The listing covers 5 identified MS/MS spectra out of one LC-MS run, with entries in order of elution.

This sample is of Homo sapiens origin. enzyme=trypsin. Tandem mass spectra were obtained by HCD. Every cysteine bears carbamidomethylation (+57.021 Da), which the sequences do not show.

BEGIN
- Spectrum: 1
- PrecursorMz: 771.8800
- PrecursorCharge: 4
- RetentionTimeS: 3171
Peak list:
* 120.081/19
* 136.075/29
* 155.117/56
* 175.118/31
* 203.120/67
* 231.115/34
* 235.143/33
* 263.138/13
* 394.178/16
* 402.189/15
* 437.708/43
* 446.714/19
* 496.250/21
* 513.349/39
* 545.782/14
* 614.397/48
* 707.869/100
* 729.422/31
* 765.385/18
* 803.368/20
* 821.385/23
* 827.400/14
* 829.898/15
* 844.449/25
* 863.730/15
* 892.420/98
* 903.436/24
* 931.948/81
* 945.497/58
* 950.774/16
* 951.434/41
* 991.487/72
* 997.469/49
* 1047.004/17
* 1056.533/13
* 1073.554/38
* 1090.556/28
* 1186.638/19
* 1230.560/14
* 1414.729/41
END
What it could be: {"(+42.01)-VMYVEGTAVVMGFEDPMLQTDDTPIKR": "90%"}
Calculated monoisotopic mass: 3083.4654 Da
Precursor mass error: +8.3 ppm
Explained intensity: 65%
Precursor neutral mass: 3083.491 Da
Order not shown by the fragments: V1-V9, P16-M17, P24-K26
Ion assignments: y1 at 175.12; y4 at 513.35; y5 at 614.40; y6 at 729.42; y7 at 844.45; y8 at 945.50; y9 at 1073.55; y10 at 1186.64; y12 at 1414.73; y12^2+ at 707.87; y13^2+ at 765.39; y14^2+ at 829.90; y15^2+ at 903.44; y16^2+ at 931.95; y17^2+ at 997.47; y18^2+ at 1047.00; y9-NH3 at 1056.53; y14-NH3^2+ at 821.39; VM-CO internal at 203.12; VM internal at 231.12; YV-CO internal at 235.14; YV internal at 263.14; MYV internal at 394.18; imm(F) at 120.08; imm(Y) at 136.08

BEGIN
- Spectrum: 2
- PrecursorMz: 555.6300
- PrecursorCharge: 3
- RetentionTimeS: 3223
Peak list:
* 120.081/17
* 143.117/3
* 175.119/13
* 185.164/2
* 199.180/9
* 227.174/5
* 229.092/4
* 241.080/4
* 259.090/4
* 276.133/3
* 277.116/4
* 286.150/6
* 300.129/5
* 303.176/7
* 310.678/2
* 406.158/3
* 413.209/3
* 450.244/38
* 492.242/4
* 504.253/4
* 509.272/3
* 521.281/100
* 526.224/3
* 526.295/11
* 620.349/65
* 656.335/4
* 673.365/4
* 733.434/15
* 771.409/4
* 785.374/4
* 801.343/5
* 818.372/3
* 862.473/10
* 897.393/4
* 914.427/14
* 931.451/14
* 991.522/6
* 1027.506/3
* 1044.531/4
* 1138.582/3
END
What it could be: {"LLNNAFEELVAFQR via the M+1 peak": "90%"}
Calculated monoisotopic mass: 1662.8730 Da
Explained intensity: 93%
Precursor neutral mass: 1663.868 Da (M+1 peak)
Order not shown by the fragments: N3-A5
Ion assignments: y1 at 175.12; y2 at 303.18; y3 at 450.24; y4 at 521.28; y5 at 620.35; y5^2+ at 310.68; y6 at 733.43; y7 at 862.47; y8 at 991.52; y9 at 1138.58; b2 at 227.17; b5 at 526.30; b6 at 673.37; b8 at 931.45; b9 at 1044.53; y2-NH3 at 286.15; y4-NH3 at 504.25; b5-NH3 at 509.27; b6-NH3 at 656.34; b7-NH3 at 785.37; b8-NH3 at 914.43; b9-NH3 at 1027.51; a2 at 199.18; NN internal at 229.09; EE-H2O internal at 241.08; EE internal at 259.09; FQ internal at 276.13; FE internal at 277.12; NNA internal at 300.13; FEE internal at 406.16; imm(F) at 120.08

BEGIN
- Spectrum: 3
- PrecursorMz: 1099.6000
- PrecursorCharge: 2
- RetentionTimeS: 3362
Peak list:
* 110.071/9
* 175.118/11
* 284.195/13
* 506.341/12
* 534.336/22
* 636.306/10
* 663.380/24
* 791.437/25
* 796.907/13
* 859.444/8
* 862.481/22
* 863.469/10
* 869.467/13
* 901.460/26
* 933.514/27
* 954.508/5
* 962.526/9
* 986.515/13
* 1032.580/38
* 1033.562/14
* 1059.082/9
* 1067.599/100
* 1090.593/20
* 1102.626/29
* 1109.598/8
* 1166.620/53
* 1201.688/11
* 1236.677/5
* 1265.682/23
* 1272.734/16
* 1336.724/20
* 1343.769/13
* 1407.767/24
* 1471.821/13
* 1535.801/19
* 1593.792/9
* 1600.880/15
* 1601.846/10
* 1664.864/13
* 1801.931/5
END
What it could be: {"LLGIHEQAAVGFLTLM(+15.99)EALR": "99%"}
Calculated monoisotopic mass: 2197.1929 Da
Precursor mass error: -3.4 ppm
Explained intensity: 86%
Precursor neutral mass: 2197.185 Da
Order not shown by the fragments: L13-L19
Ion assignments: y1 at 175.12; y8 at 962.53; y9 at 1109.60; y10 at 1166.62; y11 at 1265.68; y12 at 1336.72; y13 at 1407.77; y14 at 1535.80; y15 at 1664.86; y16 at 1801.93; y16^2+ at 901.46; y18^2+ at 986.52; b3 at 284.20; b5 at 534.34; b6 at 663.38; b7 at 791.44; b8 at 862.48; b9 at 933.51; b10 at 1032.58; b12 at 1236.68; y10-CH4SO at 1102.63; y11-CH4SO at 1201.69; y12-CH4SO at 1272.73; y13-CH4SO at 1343.77; y14-CH4SO at 1471.82; y16-CH4SO^2+ at 869.47; a5 at 506.34; precursor-CH4SO^2+ at 1067.60; precursor-H2O^2+ at 1090.59; imm(H) at 110.07

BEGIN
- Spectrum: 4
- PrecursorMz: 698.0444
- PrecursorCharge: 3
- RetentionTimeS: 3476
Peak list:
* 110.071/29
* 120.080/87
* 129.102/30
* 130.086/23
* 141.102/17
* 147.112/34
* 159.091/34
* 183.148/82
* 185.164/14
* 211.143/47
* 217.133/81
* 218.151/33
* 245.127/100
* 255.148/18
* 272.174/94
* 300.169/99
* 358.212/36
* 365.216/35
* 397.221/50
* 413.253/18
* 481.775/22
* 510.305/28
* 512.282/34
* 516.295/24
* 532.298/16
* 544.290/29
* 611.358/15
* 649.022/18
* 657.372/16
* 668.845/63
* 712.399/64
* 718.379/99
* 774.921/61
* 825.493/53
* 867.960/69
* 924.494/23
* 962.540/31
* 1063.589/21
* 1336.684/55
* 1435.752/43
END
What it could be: {"FPIWIVGSETHLTVFFAK": "99%"}
Calculated monoisotopic mass: 2091.1193 Da
Precursor mass error: -3.8 ppm
Explained intensity: 94%
Precursor neutral mass: 2091.111 Da
Order not shown by the fragments: G7-E9, H11-L12
Ion assignments: y1 at 147.11; y2 at 218.15; y3 at 365.22; y4 at 512.28; y5 at 611.36; y6 at 712.40; y8 at 962.54; y8^2+ at 481.78; y9 at 1063.59; y9^2+ at 532.30; y12 at 1336.68; y12^2+ at 668.85; y13 at 1435.75; y13^2+ at 718.38; y14^2+ at 774.92; y15^2+ at 867.96; y16^2+ at 924.49; y17^3+ at 649.02; b2 at 245.13; b3 at 358.21; b4 at 544.29; b5 at 657.37; y1-H2O at 129.10; y1-NH3 at 130.09; a2 at 217.13; a4 at 516.30; PI-CO internal at 183.15; PI internal at 211.14; IW-CO internal at 272.17; IW internal at 300.17; PIW internal at 397.22; IWI internal at 413.25; PIWI internal at 510.31; imm(H) at 110.07; imm(F) at 120.08; imm(W) at 159.09

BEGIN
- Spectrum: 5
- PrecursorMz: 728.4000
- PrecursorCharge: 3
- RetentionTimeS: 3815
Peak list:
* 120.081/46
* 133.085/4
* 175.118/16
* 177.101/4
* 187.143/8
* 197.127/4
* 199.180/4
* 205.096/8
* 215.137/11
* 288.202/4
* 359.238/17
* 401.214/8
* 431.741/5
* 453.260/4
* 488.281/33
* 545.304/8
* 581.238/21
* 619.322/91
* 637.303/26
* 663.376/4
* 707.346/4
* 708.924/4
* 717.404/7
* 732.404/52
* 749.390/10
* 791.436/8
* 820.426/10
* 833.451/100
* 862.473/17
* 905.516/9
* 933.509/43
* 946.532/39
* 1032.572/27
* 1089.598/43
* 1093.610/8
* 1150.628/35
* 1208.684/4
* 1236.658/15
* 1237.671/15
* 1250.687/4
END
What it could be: {"LLGIHEQAAVGFLTLMEALR via the M+1 peak": "90%"}
Calculated monoisotopic mass: 2181.1980 Da
Explained intensity: 87%
Precursor neutral mass: 2182.178 Da (M+1 peak)
Order not shown by the fragments: L1-E6
Ion assignments: y1 at 175.12; y2 at 288.20; y3 at 359.24; y4 at 488.28; y5 at 619.32; y6 at 732.40; y7 at 833.45; y8 at 946.53; y9 at 1093.61; y10 at 1150.63; b6 at 663.38; b7 at 791.44; b8 at 862.47; b8^2+ at 431.74; b9 at 933.51; b10 at 1032.57; b11 at 1089.60; b11^2+ at 545.30; b12 at 1236.66; a2 at 199.18; a9 at 905.52; GF-CO internal at 177.10; LT-CO internal at 187.14; LT-H2O internal at 197.13; GF internal at 205.10; LT internal at 215.14; imm(F) at 120.08; b12 13C at 1237.67